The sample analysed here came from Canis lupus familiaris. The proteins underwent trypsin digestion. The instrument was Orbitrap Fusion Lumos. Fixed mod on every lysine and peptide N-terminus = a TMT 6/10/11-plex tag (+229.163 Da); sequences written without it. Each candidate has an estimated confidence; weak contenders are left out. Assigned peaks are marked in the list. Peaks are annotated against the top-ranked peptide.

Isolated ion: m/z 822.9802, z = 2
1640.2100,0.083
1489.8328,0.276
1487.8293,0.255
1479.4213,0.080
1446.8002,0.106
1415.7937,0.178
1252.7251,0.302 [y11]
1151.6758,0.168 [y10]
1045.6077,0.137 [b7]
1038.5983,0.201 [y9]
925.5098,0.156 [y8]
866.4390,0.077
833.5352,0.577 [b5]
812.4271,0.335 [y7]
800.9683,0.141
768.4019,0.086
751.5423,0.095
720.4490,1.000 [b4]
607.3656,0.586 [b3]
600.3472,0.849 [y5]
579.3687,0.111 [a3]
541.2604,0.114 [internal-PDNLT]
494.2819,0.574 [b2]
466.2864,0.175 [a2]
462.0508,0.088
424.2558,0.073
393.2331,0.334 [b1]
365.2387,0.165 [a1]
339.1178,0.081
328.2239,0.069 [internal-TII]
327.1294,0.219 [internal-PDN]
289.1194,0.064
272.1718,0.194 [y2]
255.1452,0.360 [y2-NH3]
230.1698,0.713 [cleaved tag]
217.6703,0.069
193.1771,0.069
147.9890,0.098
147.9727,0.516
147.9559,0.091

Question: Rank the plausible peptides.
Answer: YTIIIPDNLTPR, probability 0.99

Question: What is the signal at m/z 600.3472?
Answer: The ion y5 accounts for m/z 600.3472: the last 5 residues (NLTPR), charge 1+.

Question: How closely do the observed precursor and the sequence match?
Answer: A theoretical m/z of 822.9798 puts the error at +0.5 ppm.

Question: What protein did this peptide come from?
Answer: Cytoplasmic aconitate hydratase (A0A8C0MRU5), residues 920 to 931; the same sequence is also encoded elsewhere (other genes: 3).

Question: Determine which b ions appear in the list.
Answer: b1, b2, b3, b4, b5 and b7.